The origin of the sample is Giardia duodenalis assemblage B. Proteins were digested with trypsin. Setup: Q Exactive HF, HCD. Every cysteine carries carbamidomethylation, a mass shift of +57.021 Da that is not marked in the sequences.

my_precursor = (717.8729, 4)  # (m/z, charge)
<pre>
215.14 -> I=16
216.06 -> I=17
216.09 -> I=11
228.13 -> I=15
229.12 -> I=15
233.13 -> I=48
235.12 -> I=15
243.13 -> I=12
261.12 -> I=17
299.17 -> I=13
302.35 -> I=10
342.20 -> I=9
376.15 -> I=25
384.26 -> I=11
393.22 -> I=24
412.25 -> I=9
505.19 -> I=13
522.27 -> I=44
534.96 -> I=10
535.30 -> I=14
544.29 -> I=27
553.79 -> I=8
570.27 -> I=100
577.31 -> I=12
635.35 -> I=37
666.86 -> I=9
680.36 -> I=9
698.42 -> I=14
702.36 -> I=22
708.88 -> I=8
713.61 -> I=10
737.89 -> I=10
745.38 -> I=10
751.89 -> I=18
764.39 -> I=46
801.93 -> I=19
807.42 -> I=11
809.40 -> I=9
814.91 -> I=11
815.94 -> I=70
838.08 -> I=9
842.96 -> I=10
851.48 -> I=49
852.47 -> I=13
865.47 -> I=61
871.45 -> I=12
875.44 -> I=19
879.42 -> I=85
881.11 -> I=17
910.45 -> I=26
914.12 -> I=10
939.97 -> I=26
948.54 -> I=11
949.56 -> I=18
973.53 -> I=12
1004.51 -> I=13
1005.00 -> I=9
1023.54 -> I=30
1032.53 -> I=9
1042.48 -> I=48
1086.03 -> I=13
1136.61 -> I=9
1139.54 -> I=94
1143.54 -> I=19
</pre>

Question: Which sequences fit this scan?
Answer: {"KVELIDYEHLRPHVPYDEIEAFR": 0.99}

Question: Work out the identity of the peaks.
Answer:
215.14: EL-CO internal
229.12: VE internal
233.13: PY-CO internal
235.12: PH internal
243.13: EL internal
261.12: PY internal
342.20: VEL internal
376.15: PYD internal
393.22: y3+
505.19: PYDE internal
522.27: y4+
544.29: b13+++
570.27: y9++
577.31: b14+++
635.35: y5+
698.42: b6+
702.36: b17+++
713.61: precursor-NH3++++
745.38: b18+++
764.39: y6+
807.42: b13-NH3++
814.91: y13++
815.94: b13++
838.08: y20+++
865.47: b14++
871.45: y14++
879.42: y7+
881.11: y21+++
914.12: y22+++
939.97: y15++
1004.51: y16++
1042.48: y8+
1086.03: y17++
1139.54: y9+
1143.54: y18++
Probable co-eluting peptide: VGAAILTESGEIFK, 2+, precursor 717.90. Ions: b3+ 228.13, b4+ 299.17, b5+ 412.25, y6+ 680.36, y7+ 809.40, y8+ 910.45, y9+ 1023.54